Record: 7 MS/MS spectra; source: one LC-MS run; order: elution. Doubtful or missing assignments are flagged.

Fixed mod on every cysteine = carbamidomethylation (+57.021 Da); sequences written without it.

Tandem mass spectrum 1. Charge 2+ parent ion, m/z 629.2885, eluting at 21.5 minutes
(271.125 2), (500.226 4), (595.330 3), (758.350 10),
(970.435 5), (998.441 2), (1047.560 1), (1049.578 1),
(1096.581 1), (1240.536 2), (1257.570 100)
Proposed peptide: MRPN(deam)YSFADR
Confidence in the match: about even
Fragment annotation: 758.350 y6, 970.435 y8, 500.226 b4, 271.125 b2-NH3, 1257.570 precursor

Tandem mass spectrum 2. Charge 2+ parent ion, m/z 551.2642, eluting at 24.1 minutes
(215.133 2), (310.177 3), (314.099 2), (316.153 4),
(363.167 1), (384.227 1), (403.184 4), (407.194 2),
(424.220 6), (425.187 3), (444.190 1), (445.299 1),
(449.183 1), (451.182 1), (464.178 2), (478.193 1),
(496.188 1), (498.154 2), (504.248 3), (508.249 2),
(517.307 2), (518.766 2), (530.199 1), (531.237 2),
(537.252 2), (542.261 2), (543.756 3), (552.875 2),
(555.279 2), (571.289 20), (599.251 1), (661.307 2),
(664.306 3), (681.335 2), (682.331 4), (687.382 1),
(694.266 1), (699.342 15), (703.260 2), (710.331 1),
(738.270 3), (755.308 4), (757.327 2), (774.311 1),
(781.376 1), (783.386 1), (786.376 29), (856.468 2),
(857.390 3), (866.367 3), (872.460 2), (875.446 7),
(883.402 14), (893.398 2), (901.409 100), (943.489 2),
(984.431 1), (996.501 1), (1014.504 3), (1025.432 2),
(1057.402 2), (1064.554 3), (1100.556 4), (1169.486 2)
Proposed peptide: SIDSQFNYK
Confidence in the match: almost certain
Explained intensity: 68%; Termini: one end was not made by the enzyme
Fragment annotation: 310.177 y2, 424.220 y3, 571.289 y4, 699.342 y5, 786.376 y6, 901.409 y7, 1014.504 y8, 316.153 b3, 403.184 b4, 531.237 b5, 407.194 y3-NH3, 682.331 y5-NH3, 883.402 y7-H2O, 542.261 precursor-H2O²⁺, 363.167 SQF internal, 478.193 DSQF internal

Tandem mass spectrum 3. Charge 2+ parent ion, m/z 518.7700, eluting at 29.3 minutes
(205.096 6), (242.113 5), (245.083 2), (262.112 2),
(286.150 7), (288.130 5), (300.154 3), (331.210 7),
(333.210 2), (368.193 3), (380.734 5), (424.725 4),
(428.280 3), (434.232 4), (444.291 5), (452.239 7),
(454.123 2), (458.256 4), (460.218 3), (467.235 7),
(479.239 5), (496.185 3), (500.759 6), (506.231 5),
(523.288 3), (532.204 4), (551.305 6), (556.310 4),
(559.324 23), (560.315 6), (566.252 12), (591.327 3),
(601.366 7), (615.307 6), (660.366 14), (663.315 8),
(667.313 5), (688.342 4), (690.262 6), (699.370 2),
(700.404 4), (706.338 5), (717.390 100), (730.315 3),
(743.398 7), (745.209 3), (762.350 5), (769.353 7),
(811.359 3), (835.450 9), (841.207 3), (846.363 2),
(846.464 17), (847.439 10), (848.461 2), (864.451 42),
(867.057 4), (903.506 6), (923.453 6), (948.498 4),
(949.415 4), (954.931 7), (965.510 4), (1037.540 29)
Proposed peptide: ATFGTDIVGR
Confidence in the match: highly likely
Explained intensity: 45%; Termini: one end was not made by the enzyme
Fragment annotation: 331.210 y3, 444.291 y4, 559.324 y5, 660.366 y6, 717.390 y7, 864.451 y8, 965.510 y9, 706.338 b7, 699.370 y7-H2O, 847.439 y8-NH3, 460.218 b5-H2O, 688.342 b7-H2O, 205.096 FG internal

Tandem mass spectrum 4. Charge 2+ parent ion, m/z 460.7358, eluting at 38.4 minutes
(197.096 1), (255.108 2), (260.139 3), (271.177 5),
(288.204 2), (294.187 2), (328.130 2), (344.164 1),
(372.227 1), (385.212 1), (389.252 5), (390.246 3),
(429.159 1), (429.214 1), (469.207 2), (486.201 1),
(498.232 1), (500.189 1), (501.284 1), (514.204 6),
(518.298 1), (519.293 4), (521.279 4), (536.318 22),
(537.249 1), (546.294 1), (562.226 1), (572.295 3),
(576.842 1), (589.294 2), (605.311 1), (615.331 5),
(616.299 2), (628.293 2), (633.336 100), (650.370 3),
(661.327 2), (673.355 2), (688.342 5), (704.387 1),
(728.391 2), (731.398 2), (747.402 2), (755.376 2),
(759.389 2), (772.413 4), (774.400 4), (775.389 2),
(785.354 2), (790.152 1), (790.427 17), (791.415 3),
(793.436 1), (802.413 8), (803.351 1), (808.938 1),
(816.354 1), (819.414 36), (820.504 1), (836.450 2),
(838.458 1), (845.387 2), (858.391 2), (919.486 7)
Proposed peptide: no peptide assigned

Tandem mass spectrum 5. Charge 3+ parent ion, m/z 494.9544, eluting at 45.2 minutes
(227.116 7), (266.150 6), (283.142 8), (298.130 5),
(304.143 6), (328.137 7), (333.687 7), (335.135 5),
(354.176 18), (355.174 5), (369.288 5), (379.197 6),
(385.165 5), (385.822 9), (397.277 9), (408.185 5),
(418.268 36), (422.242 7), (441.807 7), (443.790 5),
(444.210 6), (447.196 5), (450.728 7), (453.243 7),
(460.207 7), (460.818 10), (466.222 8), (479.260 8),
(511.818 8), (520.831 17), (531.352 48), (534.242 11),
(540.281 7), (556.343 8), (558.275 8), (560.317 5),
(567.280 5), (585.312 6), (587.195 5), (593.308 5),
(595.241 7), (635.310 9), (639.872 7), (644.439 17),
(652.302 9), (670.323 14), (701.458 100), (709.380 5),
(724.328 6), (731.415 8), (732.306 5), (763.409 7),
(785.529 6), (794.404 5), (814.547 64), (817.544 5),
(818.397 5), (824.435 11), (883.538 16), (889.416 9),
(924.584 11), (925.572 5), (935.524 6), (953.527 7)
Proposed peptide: SVEAGPQLGILLSAK
Confidence in the match: highly likely
Explained intensity: 48%; Termini: one end was not made by the enzyme
Fragment annotation: 418.268 y4, 531.352 y5, 644.439 y6, 701.458 y7, 814.547 y8, 444.210 b5, 924.584 y9-H2O, 925.572 y9-NH3, 511.818 y10-NH3²⁺, 639.872 y13-H2O²⁺, 652.302 b7-NH3, 283.142 GPQ internal, 354.176 AGPQ internal

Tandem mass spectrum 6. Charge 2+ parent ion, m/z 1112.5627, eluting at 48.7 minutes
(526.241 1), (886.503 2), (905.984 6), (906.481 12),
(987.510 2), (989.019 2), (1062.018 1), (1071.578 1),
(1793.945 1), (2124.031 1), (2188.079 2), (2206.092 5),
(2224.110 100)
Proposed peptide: YSYPGIEQ(deam)TLNAANLEAAVAK
Confidence in the match: about even
Fragment annotation: 886.503 y9, 1071.578 y11, 905.984 y18²⁺, 987.510 y19²⁺, 1793.945 y18-NH3, 2224.110 precursor, 906.481 y18²⁺ M+1

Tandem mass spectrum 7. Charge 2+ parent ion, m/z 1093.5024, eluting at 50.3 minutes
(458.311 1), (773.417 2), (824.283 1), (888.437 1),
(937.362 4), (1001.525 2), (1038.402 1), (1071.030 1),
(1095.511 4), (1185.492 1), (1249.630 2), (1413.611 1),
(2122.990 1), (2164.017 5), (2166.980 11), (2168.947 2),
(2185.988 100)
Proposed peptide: N(deam)SGSCTSEITFLDGEEGILR
Confidence in the match: more likely than not
Fragment annotation: 458.311 y4, 773.417 y7, 888.437 y8, 1001.525 y9, 1249.630 y11, 824.283 b8, 937.362 b9, 1038.402 b10, 1185.492 b11, 1413.611 b13, 2185.988 precursor

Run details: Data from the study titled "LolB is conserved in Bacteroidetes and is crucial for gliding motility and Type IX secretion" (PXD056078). The origin of the sample is Flavobacterium johnsoniae. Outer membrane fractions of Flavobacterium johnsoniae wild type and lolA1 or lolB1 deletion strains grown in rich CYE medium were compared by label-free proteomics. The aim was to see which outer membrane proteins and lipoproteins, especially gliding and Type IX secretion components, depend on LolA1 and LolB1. The proteins underwent trypsin digestion. The mass spectrometer used for acquisition was timsTOF Pro.